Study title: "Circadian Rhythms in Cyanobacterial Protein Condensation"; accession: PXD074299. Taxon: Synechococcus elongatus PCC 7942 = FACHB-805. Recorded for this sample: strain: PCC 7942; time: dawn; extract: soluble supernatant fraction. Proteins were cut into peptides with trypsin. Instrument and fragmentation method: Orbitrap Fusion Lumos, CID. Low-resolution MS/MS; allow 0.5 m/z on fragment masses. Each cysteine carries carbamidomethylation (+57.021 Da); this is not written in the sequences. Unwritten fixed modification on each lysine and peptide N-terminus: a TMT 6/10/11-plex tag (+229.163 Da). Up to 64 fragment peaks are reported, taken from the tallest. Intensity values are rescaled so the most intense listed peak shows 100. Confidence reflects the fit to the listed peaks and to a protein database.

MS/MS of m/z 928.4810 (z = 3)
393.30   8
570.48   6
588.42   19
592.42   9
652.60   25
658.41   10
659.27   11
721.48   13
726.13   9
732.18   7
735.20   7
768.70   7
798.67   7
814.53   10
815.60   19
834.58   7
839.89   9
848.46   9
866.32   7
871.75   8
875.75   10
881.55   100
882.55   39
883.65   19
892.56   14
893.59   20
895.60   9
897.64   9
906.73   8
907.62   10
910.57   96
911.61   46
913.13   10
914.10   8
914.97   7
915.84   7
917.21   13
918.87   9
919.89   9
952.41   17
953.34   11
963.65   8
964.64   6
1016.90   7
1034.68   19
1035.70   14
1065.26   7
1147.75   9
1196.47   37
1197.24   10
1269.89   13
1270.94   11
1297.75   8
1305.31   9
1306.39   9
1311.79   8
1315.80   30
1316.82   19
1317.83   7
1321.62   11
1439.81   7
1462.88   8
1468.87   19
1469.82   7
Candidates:
* FGGQYVPETLM(ox)PALAELEQAFAR | 90%
Mods: oxidation on M11; Formula: C124[13C]4H196N29[15N]O37S; Precursor mass error: +0.3 ppm; Cleavages seen: 12 of 22; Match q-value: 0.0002; Precursor neutral mass: 2782.421 Da; Order not fixed by the main ion series: F1-V6, P7-L10, P12-A13, Q19-A20
Assignments: {"393.30": "y3", "592.42": "y5", "658.41": "y12(2+)", "721.48": "y6", "726.13": "b11-H2O(2+)", "732.18": "y13(2+)", "735.20": "b11(2+)", "834.58": "y7", "875.75": "b14(2+)", "881.55": "b6", "882.55": "b6 13C", "910.57": "b15(2+)", "952.41": "y17(2+)", "963.65": "y8", "964.64": "y8 13C", "1034.68": "y9", "1035.70": "y9 13C", "1147.75": "y10", "1196.47": "b20(2+)", "1269.89": "b21(2+)", "1297.75": "y12-H2O", "1305.31": "b22(2+)", "1315.80": "y12", "1316.82": "y12 13C", "1462.88": "y13", "1468.87": "b11", "1469.82": "b11 13C"}